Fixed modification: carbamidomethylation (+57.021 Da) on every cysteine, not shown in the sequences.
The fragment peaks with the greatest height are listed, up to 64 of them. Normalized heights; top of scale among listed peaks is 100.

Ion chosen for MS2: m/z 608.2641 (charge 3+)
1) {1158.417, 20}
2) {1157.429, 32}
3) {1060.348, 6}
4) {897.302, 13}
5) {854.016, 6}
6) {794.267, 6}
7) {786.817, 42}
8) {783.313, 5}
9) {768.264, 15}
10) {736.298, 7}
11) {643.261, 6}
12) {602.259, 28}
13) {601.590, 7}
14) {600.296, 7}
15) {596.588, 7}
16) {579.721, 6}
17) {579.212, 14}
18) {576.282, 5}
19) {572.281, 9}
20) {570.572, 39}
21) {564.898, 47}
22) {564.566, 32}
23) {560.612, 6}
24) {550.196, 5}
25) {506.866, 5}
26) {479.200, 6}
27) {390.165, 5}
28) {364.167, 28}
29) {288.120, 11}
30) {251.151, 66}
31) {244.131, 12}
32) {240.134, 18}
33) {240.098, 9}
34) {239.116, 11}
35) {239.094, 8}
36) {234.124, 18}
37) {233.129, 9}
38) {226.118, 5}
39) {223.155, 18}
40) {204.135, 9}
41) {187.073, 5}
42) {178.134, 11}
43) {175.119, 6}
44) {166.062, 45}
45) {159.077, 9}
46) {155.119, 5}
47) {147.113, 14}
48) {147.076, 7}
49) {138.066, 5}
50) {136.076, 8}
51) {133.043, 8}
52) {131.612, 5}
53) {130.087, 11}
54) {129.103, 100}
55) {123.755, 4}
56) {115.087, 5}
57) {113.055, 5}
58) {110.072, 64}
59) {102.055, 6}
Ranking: {"IHTGEKPYECDECGK": "low", "IHTGEKPYECEDCGK": "very low"}
More than one peptide fits the precursor and some of the fragments.
Fragment matches, taking the likeliest candidate: 102.055 -> E immonium, 110.072 -> H immonium, 129.103 -> y1-H2O, 130.087 -> y1-NH3, 133.043 -> C(cam) immonium, 136.076 -> Y immonium, 147.113 -> y1, 159.077 -> internal-TG, 187.073 -> internal-GE, 204.135 -> y2, 223.155 -> a2, 239.116 -> internal-HT, 251.151 -> b2, 288.120 -> internal-TGE, 364.167 -> y3, 390.165 -> internal-PYE, 550.196 -> internal-PYEC, 570.572 -> y14^3, 579.212 -> y9^2, 602.259 -> prec-H2O^3, 643.261 -> y10^2, 736.298 -> y12^2, 768.264 -> y6, 786.817 -> y13^2, 794.267 -> internal-PYECDE, 897.302 -> y7, 1157.429 -> y9

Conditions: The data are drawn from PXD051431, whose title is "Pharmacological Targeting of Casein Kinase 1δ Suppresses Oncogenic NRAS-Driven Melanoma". The sample was taken from Homo sapiens. Conditions of this sample: strain: SK-MEL-103; material: cells; treatment: bait: empty vector (FLAG-S); extract: tandem affinity purification (anti-FLAG then S-protein). Peptides were produced with trypsin as the protease. Fragment spectra were generated by HCD and measured on Q Exactive.